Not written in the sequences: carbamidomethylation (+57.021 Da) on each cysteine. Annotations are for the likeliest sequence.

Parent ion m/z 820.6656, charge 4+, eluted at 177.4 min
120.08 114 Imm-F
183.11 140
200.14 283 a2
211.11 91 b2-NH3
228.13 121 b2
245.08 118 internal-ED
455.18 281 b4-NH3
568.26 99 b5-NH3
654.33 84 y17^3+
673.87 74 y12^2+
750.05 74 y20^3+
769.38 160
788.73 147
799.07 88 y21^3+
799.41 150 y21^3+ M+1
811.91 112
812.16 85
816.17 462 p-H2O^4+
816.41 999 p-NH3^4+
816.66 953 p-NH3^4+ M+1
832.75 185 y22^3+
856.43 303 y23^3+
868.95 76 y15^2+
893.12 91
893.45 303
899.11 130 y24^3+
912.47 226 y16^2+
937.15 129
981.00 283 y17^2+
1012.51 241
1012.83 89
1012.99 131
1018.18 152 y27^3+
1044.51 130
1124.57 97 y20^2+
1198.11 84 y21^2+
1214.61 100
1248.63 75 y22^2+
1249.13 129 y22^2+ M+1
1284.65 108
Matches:
1. QVEDLQATFSSIHSFQDLSSSILAQSRER (very likely)
PTMs: none; Elemental formula: C140H223N41O50; Calculated monoisotopic mass: 3278.6167 Da; Mass error: +5.0 ppm; Matched intensity: 74%; Protein's organism: Homo sapiens

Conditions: The specimen is from Homo sapiens. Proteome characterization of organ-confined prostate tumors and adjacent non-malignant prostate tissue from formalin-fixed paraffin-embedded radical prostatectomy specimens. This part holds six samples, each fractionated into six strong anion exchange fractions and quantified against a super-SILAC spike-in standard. Digestion of the proteins employed trypsin. Fragmented using HCD.